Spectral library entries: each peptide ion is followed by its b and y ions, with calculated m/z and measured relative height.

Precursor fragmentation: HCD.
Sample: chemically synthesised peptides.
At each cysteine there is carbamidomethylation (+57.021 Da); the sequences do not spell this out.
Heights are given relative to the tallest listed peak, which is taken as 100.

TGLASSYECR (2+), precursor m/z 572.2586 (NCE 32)
<peaks>
159.0764, 26 b2
175.1190, 6 y1
272.1605, 44 b3
335.1496, 21 y2
343.1976, 5 b4
464.1922, 9 y3
627.2555, 18 y4
714.2875, 37 y5
801.3196, 100 y6
872.3567, 99 y7
985.4407, 8 y8
1042.4623, 6 y9
</peaks>

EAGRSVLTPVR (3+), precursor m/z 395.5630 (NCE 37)
<peaks>
175.1190, 65 y1
186.1237, 18 y3(2+)
274.1874, 21 y2
371.2401, 100 y3
414.2096, 3 b4
472.2878, 35 y4
492.8011, 6 y9(2+)
501.2416, 7 b5
528.3196, 6 y10(2+)
585.3719, 19 y5
600.3100, 9 b6
684.4403, 1 y6
713.3940, 4 b7
771.4723, 3 y7
</peaks>

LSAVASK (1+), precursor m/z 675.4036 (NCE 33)
<peaks>
147.1128, 44 y1
201.1234, 24 b2
234.1448, 59 y2
272.1605, 38 b3
305.1819, 100 y3
371.2289, 29 b4
404.2504, 32 y4
442.2660, 18 b5
475.2875, 26 y5
529.2980, 7 b6
562.3195, 18 y6
</peaks>

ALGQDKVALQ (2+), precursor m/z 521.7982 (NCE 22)
<peaks>
147.0764, 100 y1
185.1284, 45 b2
242.1499, 8 b3
260.1605, 33 y2
331.1976, 7 y3
370.2085, 8 b4
392.2216, 6 b8(2+)
401.2269, 4 y7(2+)
429.7376, 20 y8(2+)
448.7636, 8 b9(2+)
485.2354, 5 b5
486.2797, 17 y9(2+)
558.3610, 6 y5
613.3304, 3 b6
673.3879, 23 y6
712.3988, 25 b7
783.4359, 37 b8
801.4465, 7 y7
858.4680, 82 y8
896.5200, 82 b9
</peaks>

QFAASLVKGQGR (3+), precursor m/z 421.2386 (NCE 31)
<peaks>
175.1190, 6 y1
232.1404, 4 y2
273.1613, 23 y5(2+)
276.1343, 2 b2
322.6956, 19 y6(2+)
360.1990, 6 y3
379.2376, 13 y7(2+)
417.2205, 100 y4
422.7536, 48 y8(2+)
423.2476, 21 b8(2+)
458.2722, 36 y9(2+)
493.7907, 44 y10(2+)
545.3154, 83 y5
567.3250, 5 y11(2+)
644.3839, 32 y6
757.4679, 5 y7
844.4999, 6 y8
915.5370, 2 y9
</peaks>